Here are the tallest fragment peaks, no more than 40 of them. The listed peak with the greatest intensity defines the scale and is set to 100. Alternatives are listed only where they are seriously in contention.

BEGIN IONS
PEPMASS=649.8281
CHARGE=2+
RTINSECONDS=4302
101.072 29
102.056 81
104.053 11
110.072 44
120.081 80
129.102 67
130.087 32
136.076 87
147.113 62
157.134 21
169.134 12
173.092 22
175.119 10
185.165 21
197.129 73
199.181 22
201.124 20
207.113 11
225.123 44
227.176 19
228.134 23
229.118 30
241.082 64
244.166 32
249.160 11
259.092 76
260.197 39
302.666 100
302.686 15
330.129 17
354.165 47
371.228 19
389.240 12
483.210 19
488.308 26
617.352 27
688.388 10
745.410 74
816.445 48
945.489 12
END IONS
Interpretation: (-17.03)-QLEEAGAEVELK (prob. 99%)
Calculated mass: 1297.6402 Da
Precursor error: +1.1 ppm
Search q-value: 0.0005
Stretches of unproven order: Q1-L2
Assignments:
- imm. Q, 101.072
- imm. E, 102.056
- y(1)-H2O, 129.102
- y(1)-NH3, 130.087
- y(1), 147.113
- a(2), 197.129
- b(2)-H2O, 207.113
- b(2), 225.123
- y(2), 260.197
- int EEA, 330.129
- b(3), 354.165
- y(3)-H2O, 371.228
- y(3), 389.240
- b(4), 483.210
- y(4), 488.308
- y(5), 617.352
- y(6), 688.388
- y(7), 745.410
- y(8), 816.445
- y(9), 945.489

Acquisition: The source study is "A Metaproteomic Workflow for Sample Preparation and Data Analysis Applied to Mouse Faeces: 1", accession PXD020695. Experimental condition: organism: mouse gut metagenome; material: faeces. Enzyme: trypsin. Acquisition: HCD on Q Exactive HF.